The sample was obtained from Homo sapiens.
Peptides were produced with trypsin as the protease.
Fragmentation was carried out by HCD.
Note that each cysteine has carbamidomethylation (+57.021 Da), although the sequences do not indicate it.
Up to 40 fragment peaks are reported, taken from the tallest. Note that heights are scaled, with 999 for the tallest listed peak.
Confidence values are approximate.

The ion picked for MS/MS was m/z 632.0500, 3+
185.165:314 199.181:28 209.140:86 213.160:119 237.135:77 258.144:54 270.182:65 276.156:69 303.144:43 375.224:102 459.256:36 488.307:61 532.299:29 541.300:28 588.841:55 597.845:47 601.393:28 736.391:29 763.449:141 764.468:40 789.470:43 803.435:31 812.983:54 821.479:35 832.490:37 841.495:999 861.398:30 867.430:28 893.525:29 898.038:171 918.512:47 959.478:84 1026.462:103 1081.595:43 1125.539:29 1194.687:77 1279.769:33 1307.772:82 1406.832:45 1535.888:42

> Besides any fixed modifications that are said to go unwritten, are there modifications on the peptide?
Yes, specifically deamidation on Q10.

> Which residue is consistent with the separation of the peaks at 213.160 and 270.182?
The observed gap, 57.022, agrees with the residue mass of glycine (G), 57.021.

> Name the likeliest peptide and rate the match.
VLGVQRPLLQ[+0.9840]STIIVEK
Confidence in the match: confident, 98%

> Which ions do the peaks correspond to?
[(276.156, "y2"), (375.224, "y3"), (488.307, "y4"), (601.393, "y5"), (789.470, "y7"), (918.512, "y8"), (763.449, "y13(2+)"), (812.983, "y14(2+)"), (841.495, "y15(2+)"), (898.038, "y16(2+)"), (213.160, "b2"), (270.182, "b3"), (1406.832, "b13"), (258.144, "y2-18"), (832.490, "y15-18(2+)"), (185.165, "a2")]

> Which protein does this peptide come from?
Exocyst complex component 4 (EXOC4, Q96A65), residues 569 to 585.

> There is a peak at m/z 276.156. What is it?
That's y2 at m/z 276.156, in other words the last 2 residues (EK), charge 1+.

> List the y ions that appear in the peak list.
y2, y3, y4, y5, y7, y8, y13, y14, y15 and y16.